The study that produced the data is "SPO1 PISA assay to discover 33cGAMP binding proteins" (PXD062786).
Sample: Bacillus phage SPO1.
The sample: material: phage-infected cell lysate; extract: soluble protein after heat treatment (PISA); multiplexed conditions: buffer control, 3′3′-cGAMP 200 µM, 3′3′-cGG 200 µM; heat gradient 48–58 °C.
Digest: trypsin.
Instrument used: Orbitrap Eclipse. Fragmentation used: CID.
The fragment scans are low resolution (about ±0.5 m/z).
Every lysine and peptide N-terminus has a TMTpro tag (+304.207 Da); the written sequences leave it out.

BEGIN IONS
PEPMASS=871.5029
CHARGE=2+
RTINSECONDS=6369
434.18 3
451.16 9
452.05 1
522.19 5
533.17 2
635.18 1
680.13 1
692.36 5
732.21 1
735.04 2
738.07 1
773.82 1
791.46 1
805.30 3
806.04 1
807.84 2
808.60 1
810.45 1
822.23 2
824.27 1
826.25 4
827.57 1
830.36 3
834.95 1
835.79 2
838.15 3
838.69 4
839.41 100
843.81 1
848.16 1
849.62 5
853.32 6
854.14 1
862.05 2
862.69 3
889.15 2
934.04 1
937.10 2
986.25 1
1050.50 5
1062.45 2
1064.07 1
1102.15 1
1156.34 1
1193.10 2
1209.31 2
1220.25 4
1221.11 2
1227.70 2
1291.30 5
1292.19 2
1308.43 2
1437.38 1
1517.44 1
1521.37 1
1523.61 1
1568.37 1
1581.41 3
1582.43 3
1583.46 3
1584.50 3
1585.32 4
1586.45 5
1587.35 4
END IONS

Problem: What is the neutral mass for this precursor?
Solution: A neutral mass of 1740.991 Da follows from (m/z − 1.00728) × 2.

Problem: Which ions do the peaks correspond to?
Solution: 451.16: y(1) +K, 522.19: y(2) +A, 692.36: y(4) +GI, 805.30: y(5) +L, 1062.45: y(8) +GAE, 1308.43: y(10) +VM[Oxidation], 533.17: b(2) +EV, 937.10: b(6), 1050.50: b(7) +L, 452.05: y(1) M+1

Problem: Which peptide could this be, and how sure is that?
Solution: EVM[Oxidation]GAELGIAK, probability 99%

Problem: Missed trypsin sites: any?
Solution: No.